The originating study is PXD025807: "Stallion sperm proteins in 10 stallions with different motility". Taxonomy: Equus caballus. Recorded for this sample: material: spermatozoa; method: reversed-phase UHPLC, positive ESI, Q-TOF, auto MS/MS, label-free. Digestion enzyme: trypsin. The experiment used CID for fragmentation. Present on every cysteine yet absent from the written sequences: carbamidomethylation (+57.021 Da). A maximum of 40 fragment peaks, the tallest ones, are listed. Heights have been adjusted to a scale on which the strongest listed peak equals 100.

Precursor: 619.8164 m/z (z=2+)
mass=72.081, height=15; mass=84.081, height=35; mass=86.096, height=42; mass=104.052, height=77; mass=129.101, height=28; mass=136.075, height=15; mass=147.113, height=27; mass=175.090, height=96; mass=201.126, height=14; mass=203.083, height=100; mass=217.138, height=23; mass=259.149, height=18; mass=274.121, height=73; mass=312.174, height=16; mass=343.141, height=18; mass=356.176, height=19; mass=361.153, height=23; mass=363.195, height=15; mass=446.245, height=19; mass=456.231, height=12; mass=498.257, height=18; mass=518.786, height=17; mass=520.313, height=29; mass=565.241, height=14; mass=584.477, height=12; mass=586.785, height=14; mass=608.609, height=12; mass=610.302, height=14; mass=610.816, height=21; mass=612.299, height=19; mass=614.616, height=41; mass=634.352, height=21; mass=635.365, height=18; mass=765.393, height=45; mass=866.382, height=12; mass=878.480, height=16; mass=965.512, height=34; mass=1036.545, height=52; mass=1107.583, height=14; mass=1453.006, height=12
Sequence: MAASIMNPYIK
Confidence: high, 99%
Other contenders: none found
Mods: none | Molecular formula: C55H91N13O15S2 | Monoisotopic mass: 1237.6199 Da | Backbone bonds with an ion: 8 of 10 | Neutral mass: 1237.618 Da | Order taken from the database: P8-I10
Annotated peaks: 84.081 is imm(K-NH3); 86.096 is imm(L/I); 104.052 is imm(M); 129.101 is y1-H2O; 136.075 is imm(Y); 147.113 is y1; 175.090 is a2; 203.083 is b2; 274.121 is b3; 343.141 is b4-H2O; 361.153 is b4; 456.231 is b5-H2O; 518.786 is y9²⁺; 520.313 is y4; 610.816 is precursor-H2O²⁺; 634.352 is y5; 765.393 is y6; 878.480 is y7; 965.512 is y8; 1036.545 is y9; 1107.583 is y10